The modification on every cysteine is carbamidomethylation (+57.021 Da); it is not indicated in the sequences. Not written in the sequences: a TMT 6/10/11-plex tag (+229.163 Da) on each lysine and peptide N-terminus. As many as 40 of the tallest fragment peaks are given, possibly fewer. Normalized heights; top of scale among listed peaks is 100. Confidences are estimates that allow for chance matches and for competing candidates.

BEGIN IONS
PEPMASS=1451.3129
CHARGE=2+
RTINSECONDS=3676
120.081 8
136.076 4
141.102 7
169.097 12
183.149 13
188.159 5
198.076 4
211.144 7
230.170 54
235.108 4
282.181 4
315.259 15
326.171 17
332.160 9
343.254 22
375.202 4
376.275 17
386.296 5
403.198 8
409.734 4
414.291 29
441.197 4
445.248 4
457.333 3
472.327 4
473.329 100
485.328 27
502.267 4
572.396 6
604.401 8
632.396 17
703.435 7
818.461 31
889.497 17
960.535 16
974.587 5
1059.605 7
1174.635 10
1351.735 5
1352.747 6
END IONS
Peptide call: IAAFADAAVDPIDFPLAPAYAVPK (0.99)
Formula: C133[13C]8H215N27[15N]2O36; Share of listed intensity explained: 93%; Cleavages seen: 14 of 23
Assignments:
* 376.275 = y1
* 473.329 = y2
* 572.396 = y3
* 974.587 = y7
* 343.254 = b1
* 414.291 = b2
* 485.328 = b3
* 632.396 = b4
* 703.435 = b5
* 818.461 = b6
* 889.497 = b7
* 960.535 = b8
* 1059.605 = b9
* 1174.635 = b10
* 315.259 = a1
* 386.296 = a2
* 457.333 = a3
* 604.401 = a4
* 141.102 = int AP-CO
* 169.097 = int AP
* 183.149 = int PI-CO
* 211.144 = int PI
* 235.108 = int AY
* 282.181 = int PLA
* 326.171 = int DPI
* 332.160 = int PAY
* 403.198 = int APAY
* 441.197 = int DPID
* 502.267 = int PAYAV
* 120.081 = Imm-F
* 136.076 = Imm-Y
* 230.170 = whole tag

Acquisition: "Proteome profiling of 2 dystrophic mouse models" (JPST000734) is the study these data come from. Source organism: Mus musculus. Conditions of this sample: strain: C57BL/6 background; material: tibialis anterior muscle; health: mixed: healthy and Duchenne muscular dystrophy models; time: 16 weeks of age; multiplexed genotypes: wild type, mdx, mdx52 (3 mice each); fraction: IEF fraction 16. For digestion, trypsin was used. Instrument and fragmentation method: Q Exactive, HCD.